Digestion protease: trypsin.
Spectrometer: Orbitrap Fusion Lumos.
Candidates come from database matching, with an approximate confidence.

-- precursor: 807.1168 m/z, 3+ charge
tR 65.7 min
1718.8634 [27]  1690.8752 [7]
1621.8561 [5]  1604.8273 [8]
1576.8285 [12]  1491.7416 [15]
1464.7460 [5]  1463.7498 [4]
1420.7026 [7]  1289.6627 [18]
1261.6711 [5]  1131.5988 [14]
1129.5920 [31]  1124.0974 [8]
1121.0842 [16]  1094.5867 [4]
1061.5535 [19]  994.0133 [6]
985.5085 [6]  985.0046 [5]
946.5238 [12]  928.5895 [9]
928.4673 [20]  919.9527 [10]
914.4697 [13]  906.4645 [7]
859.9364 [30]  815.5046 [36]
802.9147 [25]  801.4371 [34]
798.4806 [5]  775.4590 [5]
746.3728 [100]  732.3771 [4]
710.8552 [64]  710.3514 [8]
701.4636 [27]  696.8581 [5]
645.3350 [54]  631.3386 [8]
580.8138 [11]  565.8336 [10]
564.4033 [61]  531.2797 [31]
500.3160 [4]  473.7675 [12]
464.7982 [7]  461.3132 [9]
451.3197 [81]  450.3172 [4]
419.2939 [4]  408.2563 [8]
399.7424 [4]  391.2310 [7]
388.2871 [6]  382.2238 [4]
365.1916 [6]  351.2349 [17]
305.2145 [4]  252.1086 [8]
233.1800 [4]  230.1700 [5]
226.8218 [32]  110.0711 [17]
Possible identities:
  (tmtpro)-RPVSSDDVEMAINHIK(tmtpro) | 50%
  (tmtpro)-RPVSSDDVEMALNHIK(tmtpro) | 50%
The sequence fits with Ile and with Leu.
Observed mass: 2418.329 Da
Peak identities, assuming the first:
1718.8634 [27][b(13)]  1690.8752 [7][a(13)]
1621.8561 [5][n/a]  1604.8273 [8][b(12)]
1576.8285 [12][a(12)]  1491.7416 [15][b(11)]
1464.7460 [5][a(11) isotope]  1463.7498 [4][a(11)]
1420.7026 [7][b(10)]  1289.6627 [18][b(9)]
1261.6711 [5][a(9)]  1131.5988 [14][n/a]
1129.5920 [31][n/a]  1124.0974 [8][n/a]
1121.0842 [16][n/a]  1094.5867 [4][n/a]
1061.5535 [19][b(7)]  994.0133 [6][n/a]
985.5085 [6][b(15)^2+ isotope]  985.0046 [5][b(15)^2+]
946.5238 [12][b(6)]  928.5895 [9][y(5)]
928.4673 [20][b(14)^2+]  919.9527 [10][b(14)-NH3^2+]
914.4697 [13][n/a]  906.4645 [7][n/a]
859.9364 [30][b(13)^2+]  815.5046 [36][y(4)]
802.9147 [25][b(12)^2+]  801.4371 [34][precursor-NH3^3+]
798.4806 [5][y(4)-NH3]  775.4590 [5][n/a]
746.3728 [100][b(11)^2+]  732.3771 [4][n/a]
710.8552 [64][b(10)^2+]  710.3514 [8][n/a]
701.4636 [27][y(3)]  696.8581 [5][n/a]
645.3350 [54][b(9)^2+]  631.3386 [8][n/a]
580.8138 [11][b(8)^2+]  565.8336 [10][y(7)^2+]
564.4033 [61][y(2)]  531.2797 [31][b(7)^2+]
500.3160 [4][y(6)^2+]  473.7675 [12][b(6)^2+]
464.7982 [7][y(5)^2+]  461.3132 [9][b(1)]
451.3197 [81][y(1)]  450.3172 [4][n/a]
419.2939 [4][n/a]  408.2563 [8][y(4)^2+]
399.7424 [4][y(4)-NH3^2+]  391.2310 [7][n/a]
388.2871 [6][n/a]  382.2238 [4][n/a]
365.1916 [6][int. INH]  351.2349 [17][y(3)^2+]
305.2145 [4][whole tag]  252.1086 [8][int. NH]
233.1800 [4][n/a]  230.1700 [5][n/a]
226.8218 [32][n/a]  110.0711 [17][H immonium]